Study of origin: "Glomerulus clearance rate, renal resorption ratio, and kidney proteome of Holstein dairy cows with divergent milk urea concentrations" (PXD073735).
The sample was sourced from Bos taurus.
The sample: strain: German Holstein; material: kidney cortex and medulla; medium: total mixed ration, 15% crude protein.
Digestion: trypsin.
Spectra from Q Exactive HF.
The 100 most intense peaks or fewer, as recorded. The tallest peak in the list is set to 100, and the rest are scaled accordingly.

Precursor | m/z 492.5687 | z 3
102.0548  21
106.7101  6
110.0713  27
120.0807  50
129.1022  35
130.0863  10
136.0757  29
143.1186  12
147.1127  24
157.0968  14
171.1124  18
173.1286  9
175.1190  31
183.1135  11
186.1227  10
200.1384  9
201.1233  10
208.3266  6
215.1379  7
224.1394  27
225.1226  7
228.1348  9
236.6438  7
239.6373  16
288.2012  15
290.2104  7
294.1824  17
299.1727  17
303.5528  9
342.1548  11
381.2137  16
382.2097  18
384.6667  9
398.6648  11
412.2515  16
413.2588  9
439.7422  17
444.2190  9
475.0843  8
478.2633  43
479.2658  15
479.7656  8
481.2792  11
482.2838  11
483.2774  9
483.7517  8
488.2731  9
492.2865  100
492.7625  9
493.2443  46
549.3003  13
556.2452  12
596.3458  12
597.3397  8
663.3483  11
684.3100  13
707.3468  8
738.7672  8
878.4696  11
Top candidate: FGHVDQENAPSFK (almost certain)
Modified residues: none
Formula: C66H94N18O21
Calculated monoisotopic mass: 1474.6841 Da
Error: +0.1 ppm
Matched intensity: 36%
Backbone bonds with an ion: 9 of 12
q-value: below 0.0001
Species: Bos taurus
Order not fixed by the main ion series: F1-H3, V4-D5
Ions assigned:
immonium F	120.08
y4	478.26
y1-H2O	129.10
immonium H	110.07
y1	147.11
immonium E	102.05
y2	294.18
y3	381.21
y4++	239.64
y4 isotope	479.27
b6	684.31
y5	549.30
b5	556.25
b3	342.15
y6	663.35
b7-NH3++	398.66
y1-NH3	130.09